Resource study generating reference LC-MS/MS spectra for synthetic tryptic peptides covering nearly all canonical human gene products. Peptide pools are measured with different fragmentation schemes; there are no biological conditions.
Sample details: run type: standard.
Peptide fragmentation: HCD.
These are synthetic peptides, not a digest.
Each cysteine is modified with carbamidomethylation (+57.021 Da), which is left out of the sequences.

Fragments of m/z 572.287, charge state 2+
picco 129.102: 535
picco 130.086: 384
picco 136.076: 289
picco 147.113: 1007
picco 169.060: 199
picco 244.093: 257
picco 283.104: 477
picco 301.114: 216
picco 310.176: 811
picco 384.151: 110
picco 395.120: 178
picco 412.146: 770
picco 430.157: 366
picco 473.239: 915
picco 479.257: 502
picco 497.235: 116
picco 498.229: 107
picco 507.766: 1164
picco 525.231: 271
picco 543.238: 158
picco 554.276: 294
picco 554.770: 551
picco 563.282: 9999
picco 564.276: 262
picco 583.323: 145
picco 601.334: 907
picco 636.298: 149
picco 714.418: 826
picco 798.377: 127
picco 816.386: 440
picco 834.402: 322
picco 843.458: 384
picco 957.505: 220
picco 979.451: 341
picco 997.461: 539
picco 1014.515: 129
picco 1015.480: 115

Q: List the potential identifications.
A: EGNEIKYYK
Conf.: confident, 99%

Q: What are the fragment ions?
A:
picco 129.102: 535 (y1-H2O)
picco 130.086: 384 (y1-NH3)
picco 136.076: 289 (Y immonium)
picco 147.113: 1007 (y1)
picco 169.060: 199 (b2-H2O)
picco 244.093: 257 (internal NE)
picco 283.104: 477 (b3-H2O)
picco 301.114: 216 (b3)
picco 310.176: 811 (y2)
picco 384.151: 110 (?)
picco 395.120: 178 (?)
picco 412.146: 770 (b4-H2O)
picco 430.157: 366 (b4)
picco 473.239: 915 (y3)
picco 479.257: 502 (y7 2+)
picco 497.235: 116 (?)
picco 498.229: 107 (?)
picco 507.766: 1164 (y8 2+)
picco 525.231: 271 (b5-H2O)
picco 543.238: 158 (b5)
picco 554.276: 294 (?)
picco 554.770: 551 (?)
picco 563.282: 9999 (precursor-H2O 2+)
picco 564.276: 262 (?)
picco 583.323: 145 (y4-H2O)
picco 601.334: 907 (y4)
picco 636.298: 149 (?)
picco 714.418: 826 (y5)
picco 798.377: 127 (?)
picco 816.386: 440 (b7-H2O)
picco 834.402: 322 (b7)
picco 843.458: 384 (y6)
picco 957.505: 220 (y7)
picco 979.451: 341 (b8-H2O)
picco 997.461: 539 (b8)
picco 1014.515: 129 (?)
picco 1015.480: 115 (?)

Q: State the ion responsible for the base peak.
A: m/z 563.282 is precursor-H2O 2+: the whole peptide after loss of water.

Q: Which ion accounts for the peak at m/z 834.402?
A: The signal at m/z 834.402 is annotated b7: the first 7 residues (EGNEIKY), charge 1+.

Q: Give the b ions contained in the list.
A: b3, b4, b5, b7 and b8.

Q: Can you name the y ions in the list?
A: y1, y2, y3, y4, y5, y6, y7 and y8.